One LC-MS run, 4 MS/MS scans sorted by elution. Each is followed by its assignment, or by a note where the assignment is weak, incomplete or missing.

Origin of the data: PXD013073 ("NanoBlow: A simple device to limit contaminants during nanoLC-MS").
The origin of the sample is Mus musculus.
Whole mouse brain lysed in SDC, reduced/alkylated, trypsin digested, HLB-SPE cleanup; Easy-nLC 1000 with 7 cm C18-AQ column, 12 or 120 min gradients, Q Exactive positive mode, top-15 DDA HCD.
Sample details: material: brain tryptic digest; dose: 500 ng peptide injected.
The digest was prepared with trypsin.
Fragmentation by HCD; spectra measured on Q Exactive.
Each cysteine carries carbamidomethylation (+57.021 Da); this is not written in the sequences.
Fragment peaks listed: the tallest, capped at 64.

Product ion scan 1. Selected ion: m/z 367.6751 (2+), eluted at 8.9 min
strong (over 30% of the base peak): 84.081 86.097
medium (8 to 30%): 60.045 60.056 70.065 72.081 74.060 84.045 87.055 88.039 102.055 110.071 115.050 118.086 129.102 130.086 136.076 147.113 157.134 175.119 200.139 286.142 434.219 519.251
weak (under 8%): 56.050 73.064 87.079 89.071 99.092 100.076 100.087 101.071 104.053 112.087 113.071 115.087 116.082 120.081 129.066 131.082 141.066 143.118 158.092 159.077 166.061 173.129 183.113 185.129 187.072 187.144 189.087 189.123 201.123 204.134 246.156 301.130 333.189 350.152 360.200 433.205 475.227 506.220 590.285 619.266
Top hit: no confident match
Observed mass: 733.336 Da

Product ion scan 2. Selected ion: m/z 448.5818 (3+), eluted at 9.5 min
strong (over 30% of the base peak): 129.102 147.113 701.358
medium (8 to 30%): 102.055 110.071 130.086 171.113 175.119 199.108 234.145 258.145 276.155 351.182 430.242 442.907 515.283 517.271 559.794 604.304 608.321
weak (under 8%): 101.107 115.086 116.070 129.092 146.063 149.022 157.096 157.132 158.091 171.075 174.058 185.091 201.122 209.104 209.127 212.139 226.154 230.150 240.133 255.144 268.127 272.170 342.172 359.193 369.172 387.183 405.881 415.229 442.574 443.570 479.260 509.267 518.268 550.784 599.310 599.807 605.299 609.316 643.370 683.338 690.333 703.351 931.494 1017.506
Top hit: KPTSTKPSSSAPR
Reliability: almost certain
Explained intensity: 49%
Protein match: Microtubule-associated protein 4 (Map4, P27546)
Observed mass: 1342.724 Da
Peak labels:
101.107,a1
157.096,internal-PS-CO
158.091,y1-NH3
175.119,y1
185.091,internal-PS
199.108,b4-NH3++
209.127,b2-NH3
212.139,internal-TK-H2O
226.154,b2
230.150,internal-TK
255.144,y2-NH3
258.145,b5++
272.170,y2
342.172,y7-H2O++
351.182,y7++
405.881,y12+++
415.229,y8++
430.242,y4
442.574,p-H2O+++
442.907,p-NH3+++
509.267,y10++
515.283,b5
517.271,y5
550.784,y11-H2O++
559.794,y11++
599.310,y12-H2O++
599.807,y12-NH3++
604.304,y6
608.321,y12++
643.370,b6
683.338,y7-H2O
701.358,y7

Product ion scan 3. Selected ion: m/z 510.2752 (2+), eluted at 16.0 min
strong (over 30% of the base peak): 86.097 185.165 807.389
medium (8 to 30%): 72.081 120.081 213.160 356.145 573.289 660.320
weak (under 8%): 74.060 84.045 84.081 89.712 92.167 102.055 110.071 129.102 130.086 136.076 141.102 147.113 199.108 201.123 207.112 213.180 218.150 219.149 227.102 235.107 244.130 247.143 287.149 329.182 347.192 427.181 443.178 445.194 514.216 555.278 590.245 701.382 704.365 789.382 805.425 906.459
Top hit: IVFSPEEAK
Reliability: almost certain
Explained intensity: 95%
Protein match: Succinate--CoA ligase [ADP-forming] subunit beta, mitochondrial (Sucla2, Q9Z2I9)
Observed mass: 1018.536 Da
Peak labels:
72.081,V immonium
84.045,E-H2O immonium
84.081,K-NH3 immonium
86.097,L/I immonium
102.055,E immonium
120.081,F immonium
129.102,y1-H2O
130.086,y1-NH3
147.113,y1
185.165,a2
199.108,internal-PE-CO
201.123,y2-NH3
207.112,internal-FS-CO
213.160,b2
218.150,y2
219.149,internal-VF-CO
227.102,internal-PE
235.107,internal-FS
247.143,internal-VF
287.149,y5++
329.182,y3-H2O
347.192,y3
356.145,internal-PEE
427.181,internal-PEEA
443.178,internal-SPEE
555.278,y5-H2O
573.289,y5
660.320,y6
789.382,y7-H2O
807.389,y7
906.459,y8

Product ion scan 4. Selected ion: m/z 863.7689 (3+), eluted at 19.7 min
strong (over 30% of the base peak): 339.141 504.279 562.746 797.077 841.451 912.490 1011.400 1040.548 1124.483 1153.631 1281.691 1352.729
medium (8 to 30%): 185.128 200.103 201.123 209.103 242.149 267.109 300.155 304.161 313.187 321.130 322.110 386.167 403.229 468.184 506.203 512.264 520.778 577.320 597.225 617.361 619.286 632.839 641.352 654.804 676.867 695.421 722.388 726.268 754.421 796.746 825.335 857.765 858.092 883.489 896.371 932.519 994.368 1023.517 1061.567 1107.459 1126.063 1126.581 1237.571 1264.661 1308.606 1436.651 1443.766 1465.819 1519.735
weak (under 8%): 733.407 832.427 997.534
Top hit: SNHEEEVADLLAQIQASHITVER
Reliability: almost certain
Explained intensity: 90%
Protein match: Neurofilament medium polypeptide (Nefm, P08553)
Observed mass: 2588.285 Da
Peak labels:
185.128,internal-LA
200.103,internal-AQ
201.123,internal-TV
242.149,internal-QI
267.109,internal-HE
300.155,internal-EVA
304.161,y2
313.187,internal-LAQ
321.130,b3-H2O
322.110,b3-NH3
339.141,b3
403.229,y3
468.184,b4
504.279,y4
506.203,b9++
512.264,y9-NH3++
520.778,y9++
562.746,b10++
577.320,y10++
597.225,b5
617.361,y5
619.286,b11++
632.839,y11-NH3++
641.352,y11++
654.804,b12++
676.867,y12++
726.268,b6
733.407,y13++
754.421,y6
796.746,y21+++
797.077,y21+++ isotope
825.335,b7
841.451,y7
857.765,p-H2O+++
858.092,p-NH3+++
896.371,b8
912.490,y8
932.519,y17++
994.368,b9-NH3
1011.400,b9
1023.517,y9-NH3
1040.548,y9
1061.567,y19++
1107.459,b10-NH3
1124.483,b10
1153.631,y10
1237.571,b11
1264.661,y11-NH3
1281.691,y11
1308.606,b12
1352.729,y12
1436.651,b13
1465.819,y13